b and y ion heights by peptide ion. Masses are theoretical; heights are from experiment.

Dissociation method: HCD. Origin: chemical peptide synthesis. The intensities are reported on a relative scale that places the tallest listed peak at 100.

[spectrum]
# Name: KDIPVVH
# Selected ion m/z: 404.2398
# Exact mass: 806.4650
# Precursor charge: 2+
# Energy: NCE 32
Ion m/z      Rel. Int.    annotation
======================================
156.077      100          y1
244.129      11           b2
255.145      37           y2
340.192      6            y6++
354.214      3            y3
357.213      13           b3
451.266      42           y4
454.266      2            b4
553.334      4            b5
564.350      10           y5
652.403      4            b6
679.377      7            y6

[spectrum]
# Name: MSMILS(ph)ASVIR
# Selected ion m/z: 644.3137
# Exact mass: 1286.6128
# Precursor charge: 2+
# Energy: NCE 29
Ion m/z      Rel. Int.    annotation
======================================
175.119      37           y1
219.080      74           b2
288.203      24           y2
350.120      100          b3
387.271      24           y3
463.204      31           b4
469.757      14           y8++
474.303      32           y4
545.341      46           y5
712.339      90           y6
825.423      61           y7
938.507      43           y8
1069.547     25           y9
1156.580     25           y10

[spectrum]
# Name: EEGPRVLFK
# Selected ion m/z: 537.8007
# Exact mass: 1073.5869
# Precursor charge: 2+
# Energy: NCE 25
Ion m/z      Rel. Int.    annotation
======================================
147.113      77           y1
259.092      13           b2
294.181      57           y2
334.672      1            b6++
380.247      2            y6++
391.214      8            b7++
407.265      9            y3
408.758      97           y7++
464.748      4            b8++
473.279      66           y8++
506.334      4            y4
569.268      4            b5
668.336      11           b6
759.488      7            y6
781.420      74           b7
816.509      32           y7
928.489      100          b8